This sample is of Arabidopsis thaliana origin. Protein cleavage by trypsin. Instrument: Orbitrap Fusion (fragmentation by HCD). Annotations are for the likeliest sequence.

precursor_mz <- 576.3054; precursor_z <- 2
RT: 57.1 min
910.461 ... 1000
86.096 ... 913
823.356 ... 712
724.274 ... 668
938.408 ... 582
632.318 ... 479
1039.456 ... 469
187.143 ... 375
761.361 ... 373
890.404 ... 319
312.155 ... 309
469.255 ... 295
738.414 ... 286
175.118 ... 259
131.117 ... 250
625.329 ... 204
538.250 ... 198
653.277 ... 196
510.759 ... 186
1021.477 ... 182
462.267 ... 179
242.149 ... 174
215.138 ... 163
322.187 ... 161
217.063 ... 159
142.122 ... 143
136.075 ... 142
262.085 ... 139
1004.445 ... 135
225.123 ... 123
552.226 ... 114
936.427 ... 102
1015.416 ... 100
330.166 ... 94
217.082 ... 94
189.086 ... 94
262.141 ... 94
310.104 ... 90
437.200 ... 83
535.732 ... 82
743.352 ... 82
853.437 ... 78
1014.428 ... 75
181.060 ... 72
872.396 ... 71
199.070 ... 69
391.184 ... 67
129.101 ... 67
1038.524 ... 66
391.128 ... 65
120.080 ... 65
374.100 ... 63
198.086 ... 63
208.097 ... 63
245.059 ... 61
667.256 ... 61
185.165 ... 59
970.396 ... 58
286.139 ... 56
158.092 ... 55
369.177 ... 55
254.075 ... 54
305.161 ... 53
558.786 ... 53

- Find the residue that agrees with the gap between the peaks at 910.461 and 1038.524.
  It works out to 128.063, which fits glutamine (Q) (residue mass 128.059).

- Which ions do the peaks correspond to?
  L/I immonium: 86.096
Y immonium: 136.075
y1-NH3: 158.092
y1: 175.118
b2-NH3: 225.123
b2: 242.149
int GDL: 286.139
y4: 462.267
y9-H2O++: 510.759
y5: 625.329
y6: 738.414
y7: 853.437
y8: 910.461
y9: 1038.524

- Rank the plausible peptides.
  LQGDLYSLSR
Assignment confidence: 99%
Likely interfering peptide: DTIVGDDMMR, charge 2, m/z 576.75; its peaks: b2 217.082, b3 330.166, y3 437.200, y4 552.226, y5 667.256, y6 724.274, y8 936.427